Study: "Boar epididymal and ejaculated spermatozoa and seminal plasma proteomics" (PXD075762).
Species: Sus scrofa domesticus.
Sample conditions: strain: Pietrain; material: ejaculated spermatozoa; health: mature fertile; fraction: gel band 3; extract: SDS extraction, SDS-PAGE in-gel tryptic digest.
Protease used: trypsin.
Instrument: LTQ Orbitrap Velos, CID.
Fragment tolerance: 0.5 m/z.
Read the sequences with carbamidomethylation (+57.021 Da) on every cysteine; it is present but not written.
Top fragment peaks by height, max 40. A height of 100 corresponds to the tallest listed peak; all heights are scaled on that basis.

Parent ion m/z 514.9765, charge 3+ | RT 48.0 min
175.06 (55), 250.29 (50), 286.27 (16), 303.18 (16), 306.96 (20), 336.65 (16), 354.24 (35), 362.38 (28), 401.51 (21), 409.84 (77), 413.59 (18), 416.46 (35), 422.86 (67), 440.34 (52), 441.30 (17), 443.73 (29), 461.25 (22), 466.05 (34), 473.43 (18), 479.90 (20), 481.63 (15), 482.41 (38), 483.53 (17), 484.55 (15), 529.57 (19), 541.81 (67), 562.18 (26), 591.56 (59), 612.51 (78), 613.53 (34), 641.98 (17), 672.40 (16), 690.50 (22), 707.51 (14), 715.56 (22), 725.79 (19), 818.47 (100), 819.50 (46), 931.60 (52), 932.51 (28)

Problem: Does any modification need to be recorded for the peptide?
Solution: Yes, it is modified: cyclisation to pyroglutamate on the N-terminus.

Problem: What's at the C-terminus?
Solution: Arginine, i.e. R.

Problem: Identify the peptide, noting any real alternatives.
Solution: [Gln->pyro-Glu]-QIHVTQQLLPVKR
Match probability: 99%

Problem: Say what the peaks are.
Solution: {"y(1)": 175.06, "y(2)": 303.18, "y(4)²⁺": 250.29, "y(5)": 612.51, "y(5)²⁺": 306.96, "y(6)": 725.79, "y(9)²⁺": 541.81, "y(10)²⁺": 591.56, "y(11)³⁺": 440.34, "b(3)": 362.38, "b(4)": 461.25, "b(6)": 690.50, "b(7)": 818.47, "b(7)²⁺": 409.84, "b(8)": 931.60, "y(2)-NH3": 286.27, "b(6)-H2O": 672.40, "b(6)-H2O²⁺": 336.65, "b(5) or b(10)-H2O²⁺": 562.18, "y(5)+i": 613.53, "b(7)+i": 819.50, "b(8)+i": 932.51}

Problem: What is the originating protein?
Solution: Coiled-coil domain containing 146 (A0A4X1VB77), residues 692 to 704; it is shared, with other genes numbering 8.